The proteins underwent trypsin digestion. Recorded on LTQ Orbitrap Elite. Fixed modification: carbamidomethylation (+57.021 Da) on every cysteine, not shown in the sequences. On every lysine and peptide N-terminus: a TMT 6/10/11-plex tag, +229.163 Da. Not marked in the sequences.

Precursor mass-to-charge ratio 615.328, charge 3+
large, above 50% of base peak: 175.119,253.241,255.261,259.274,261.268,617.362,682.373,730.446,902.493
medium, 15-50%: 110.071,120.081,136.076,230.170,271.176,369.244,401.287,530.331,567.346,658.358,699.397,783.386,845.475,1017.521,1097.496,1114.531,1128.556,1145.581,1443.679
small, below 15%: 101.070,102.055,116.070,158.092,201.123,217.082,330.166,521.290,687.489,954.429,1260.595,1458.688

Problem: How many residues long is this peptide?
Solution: It contains 14 residues.

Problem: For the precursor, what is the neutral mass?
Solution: 1842.962 Da, found by subtracting 1.00728 from the m/z and multiplying the difference by 3.

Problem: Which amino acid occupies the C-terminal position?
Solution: Arginine, symbol R.

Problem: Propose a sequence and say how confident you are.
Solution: {"RPTDQDGDLSELIR": "99%"}

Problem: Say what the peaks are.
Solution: y5 (617.362) | y8 (902.493) | y1 (175.119) | y6 (730.446) | b4-17 (682.373) | y9 (1017.521) | whole tag (230.170) | y3 (401.287) | y10 (1145.581) | b11 (1443.679) | b3-17 (567.346) | y7 (845.475) | b8 (1114.531) | y2-17 (271.176) | y10-17 (1128.556) | b4 (699.397) | b8-17 (1097.496) | y4 (530.331) | y11 (1260.595) | imm(E) (102.055) | internal LSE (330.166) | internal TD (217.082) | y1-17 (158.092) | imm(Q) (101.070) | internal LS (201.123)